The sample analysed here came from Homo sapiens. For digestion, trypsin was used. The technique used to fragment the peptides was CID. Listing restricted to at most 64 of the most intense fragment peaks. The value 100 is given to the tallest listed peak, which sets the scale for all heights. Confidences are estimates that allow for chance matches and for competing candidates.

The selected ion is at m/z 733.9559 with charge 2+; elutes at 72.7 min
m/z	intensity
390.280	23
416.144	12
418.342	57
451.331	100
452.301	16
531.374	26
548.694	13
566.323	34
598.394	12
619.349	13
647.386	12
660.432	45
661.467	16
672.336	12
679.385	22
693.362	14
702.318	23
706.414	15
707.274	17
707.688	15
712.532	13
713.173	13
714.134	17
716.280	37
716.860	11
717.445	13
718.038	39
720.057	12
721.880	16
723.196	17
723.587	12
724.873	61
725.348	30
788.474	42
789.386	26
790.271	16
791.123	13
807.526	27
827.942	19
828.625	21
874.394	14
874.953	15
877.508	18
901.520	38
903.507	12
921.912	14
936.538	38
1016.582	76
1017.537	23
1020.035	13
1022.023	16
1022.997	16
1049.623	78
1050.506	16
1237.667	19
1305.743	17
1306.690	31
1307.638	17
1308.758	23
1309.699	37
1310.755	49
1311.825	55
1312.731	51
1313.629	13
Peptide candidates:
1) [TMTpro]-ILEQIDK[TMTpro] | 99%
Mods: a TMTpro tag on the N-terminus and a TMTpro tag on K7
Theoretical neutral mass: 1465.9001 Da
Share of listed intensity explained: 26%
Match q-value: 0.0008
Organism: Homo sapiens
Neutral mass: 1465.897 Da
Order not shown by the fragments: I5-D6
Peak annotations: 451.331 [y1], 531.374 [b2], 660.432 [b3], 788.474 [b4], 807.526 [y4], 936.538 [y5], 1016.582 [b6], 1049.623 [y6]